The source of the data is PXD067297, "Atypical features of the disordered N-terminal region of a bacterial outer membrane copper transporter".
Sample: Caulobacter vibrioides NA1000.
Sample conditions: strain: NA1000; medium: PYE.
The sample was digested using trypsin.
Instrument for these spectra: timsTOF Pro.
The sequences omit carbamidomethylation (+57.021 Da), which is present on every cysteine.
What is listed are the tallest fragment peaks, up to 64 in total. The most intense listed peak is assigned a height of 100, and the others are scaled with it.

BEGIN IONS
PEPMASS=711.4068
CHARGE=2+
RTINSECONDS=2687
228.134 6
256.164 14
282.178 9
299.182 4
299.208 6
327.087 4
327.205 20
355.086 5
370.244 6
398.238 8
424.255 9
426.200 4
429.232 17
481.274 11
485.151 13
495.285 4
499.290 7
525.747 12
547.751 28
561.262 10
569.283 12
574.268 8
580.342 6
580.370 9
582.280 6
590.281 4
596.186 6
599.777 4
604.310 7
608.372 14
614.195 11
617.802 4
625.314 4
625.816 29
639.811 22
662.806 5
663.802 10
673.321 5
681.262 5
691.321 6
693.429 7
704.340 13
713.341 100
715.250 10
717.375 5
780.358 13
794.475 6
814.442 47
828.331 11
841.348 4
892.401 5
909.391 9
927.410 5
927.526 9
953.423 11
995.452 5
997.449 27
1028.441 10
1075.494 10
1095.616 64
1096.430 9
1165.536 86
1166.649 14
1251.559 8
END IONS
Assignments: y6 604.310; y7 717.375; y8 814.442; y9 927.526; y11 1095.616; y12 1166.649; b3 256.164; b4 327.205; b5 424.255; b6 495.285; b7 608.372; a4 299.208
Sequence: AALAPALPLVGGDTR
Confidence in the match: confident, 99%
Molecular formula: C63H108N18O19
Explained intensity: 24%
Cleavages seen: 7 of 14
Species: Caulobacter vibrioides
Measured neutral mass: 1420.799 Da
Specificity: one end was not made by the enzyme
Order taken from the database: A1-L3, V10-R15